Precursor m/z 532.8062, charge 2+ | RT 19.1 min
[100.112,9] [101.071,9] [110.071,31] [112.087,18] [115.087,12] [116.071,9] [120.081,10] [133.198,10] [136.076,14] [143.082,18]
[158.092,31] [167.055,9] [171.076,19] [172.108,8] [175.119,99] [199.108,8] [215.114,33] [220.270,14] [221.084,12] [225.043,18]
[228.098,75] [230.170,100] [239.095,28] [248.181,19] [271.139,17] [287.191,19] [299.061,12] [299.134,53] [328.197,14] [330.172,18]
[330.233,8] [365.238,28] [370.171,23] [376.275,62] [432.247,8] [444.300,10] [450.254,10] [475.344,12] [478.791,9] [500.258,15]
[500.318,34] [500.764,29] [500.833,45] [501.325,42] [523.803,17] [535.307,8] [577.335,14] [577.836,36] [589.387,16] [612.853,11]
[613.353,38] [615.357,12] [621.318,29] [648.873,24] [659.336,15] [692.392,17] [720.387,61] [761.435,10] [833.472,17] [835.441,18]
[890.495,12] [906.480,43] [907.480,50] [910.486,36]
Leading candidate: [+229.1629]-GYGGGVIGR
ID confidence: 99%
Mods: a TMT 6/10/11-plex tag on the N-terminus; Precursor error: +0.1 ppm; Share of listed intensity explained: 34%; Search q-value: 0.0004; From protein: Dissimilatory-type sulfite reductase subunit alpha (dsrA, A0A6P1ZMT0); Residues: 75-83; Termini: one end was not made by the enzyme
Ion assignments:
imm. R-NH3: 112.087
imm. Y: 136.076
y1-NH3: 158.092
y1: 175.119
y2-NH3: 215.114
tag ion: 230.170
int(GGGV): 271.139
b1: 287.191
y3-NH3: 328.197
b2-H2O: 432.247
b2: 450.254
precursor-H2O(2+): 523.803
y7: 615.357
b5: 621.318
a6: 692.392
b6: 720.387
b7: 833.472
b8: 890.495

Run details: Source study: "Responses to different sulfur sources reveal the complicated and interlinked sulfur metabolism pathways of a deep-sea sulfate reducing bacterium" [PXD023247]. Source organism: Oceanidesulfovibrio marinus. Recorded for this sample: run type: fraction series; strain: CS1; material: cells. The proteins had been digested by trypsin. How were the spectra acquired? On Q Exactive Plus, using HCD.